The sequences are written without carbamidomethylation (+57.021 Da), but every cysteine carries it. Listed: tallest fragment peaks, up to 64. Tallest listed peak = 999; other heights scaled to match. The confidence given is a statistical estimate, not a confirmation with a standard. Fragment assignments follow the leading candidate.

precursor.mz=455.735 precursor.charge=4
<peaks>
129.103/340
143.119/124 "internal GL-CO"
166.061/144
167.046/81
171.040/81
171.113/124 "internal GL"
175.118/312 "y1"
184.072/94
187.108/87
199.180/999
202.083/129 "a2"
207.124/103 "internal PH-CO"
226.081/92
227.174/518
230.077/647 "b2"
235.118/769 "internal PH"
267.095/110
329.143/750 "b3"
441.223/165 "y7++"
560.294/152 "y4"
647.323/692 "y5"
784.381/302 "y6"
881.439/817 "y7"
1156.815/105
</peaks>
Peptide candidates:
#1 NDVVNQGLVPHSHTFR | fairly high, 90%
Explained intensity: 66% | Bonds covered: 7 of 15 | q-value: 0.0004 | Residues the ladder does not order: N1-D2, V4-V9, H13-F15

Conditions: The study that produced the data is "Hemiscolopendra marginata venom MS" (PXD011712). Origin (species): Hemiscolopendra marginata. Experimental condition: material: whole venom; treatment: spiked with E. coli protein standards. Proteolytic enzyme: trypsin. Note that the instrument was Q Exactive.